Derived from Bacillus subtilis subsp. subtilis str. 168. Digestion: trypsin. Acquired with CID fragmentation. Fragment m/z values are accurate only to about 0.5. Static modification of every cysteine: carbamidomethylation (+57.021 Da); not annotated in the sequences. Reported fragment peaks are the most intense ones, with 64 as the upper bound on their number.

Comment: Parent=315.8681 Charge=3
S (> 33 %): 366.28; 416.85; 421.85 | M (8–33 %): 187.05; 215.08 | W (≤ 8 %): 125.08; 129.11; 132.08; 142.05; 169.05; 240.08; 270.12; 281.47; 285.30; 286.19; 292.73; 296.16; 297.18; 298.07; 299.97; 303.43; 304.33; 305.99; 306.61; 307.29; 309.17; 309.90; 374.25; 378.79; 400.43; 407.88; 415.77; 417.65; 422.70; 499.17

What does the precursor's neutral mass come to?
With 1.00728 as the proton mass, (m/z − 1.00728) × 3 = 944.582 Da.

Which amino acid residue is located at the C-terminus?
The residue is lysine (K).

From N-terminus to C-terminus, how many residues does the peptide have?
A total of 8 residues.

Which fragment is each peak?
y6^2 at 366.28; y7^2 +T at 416.85; b2 +LT at 215.08; y7-H2O^2 at 407.88; a2 at 187.05

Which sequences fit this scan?
1) LTVVRMVK: very high, 98%